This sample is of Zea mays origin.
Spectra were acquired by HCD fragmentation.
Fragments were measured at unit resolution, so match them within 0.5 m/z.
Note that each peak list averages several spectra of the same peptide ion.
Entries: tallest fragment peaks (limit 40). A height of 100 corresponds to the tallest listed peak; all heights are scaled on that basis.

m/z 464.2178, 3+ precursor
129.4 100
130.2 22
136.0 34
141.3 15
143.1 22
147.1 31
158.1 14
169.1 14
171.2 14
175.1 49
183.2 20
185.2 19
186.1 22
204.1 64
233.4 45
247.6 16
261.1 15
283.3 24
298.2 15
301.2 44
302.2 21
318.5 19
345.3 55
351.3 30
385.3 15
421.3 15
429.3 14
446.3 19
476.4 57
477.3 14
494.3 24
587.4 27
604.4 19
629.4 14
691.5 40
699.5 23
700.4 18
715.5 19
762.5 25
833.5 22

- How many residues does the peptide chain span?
  12 residues.

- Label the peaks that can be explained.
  [(175.1, "y1 +R"), (345.3, "y3 +GI"), (476.4, "y4 +M"), (604.4, "y5 +Q"), (691.5, "y6 +S"), (762.5, "y7 +A"), (833.5, "y8 +A"), (261.1, "b2 +M(ox)L"), (421.3, "b3 +C(cam)"), (629.4, "b5 +HA"), (587.4, "y5-NH3"), (385.3, "b7-H2O^2"), (233.4, "a2"), (477.3, "y4 13C")]

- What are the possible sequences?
  M(ox)LC(cam)HAASQMGIR (prob. 99%)

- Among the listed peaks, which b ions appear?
  b2, b3 and b5.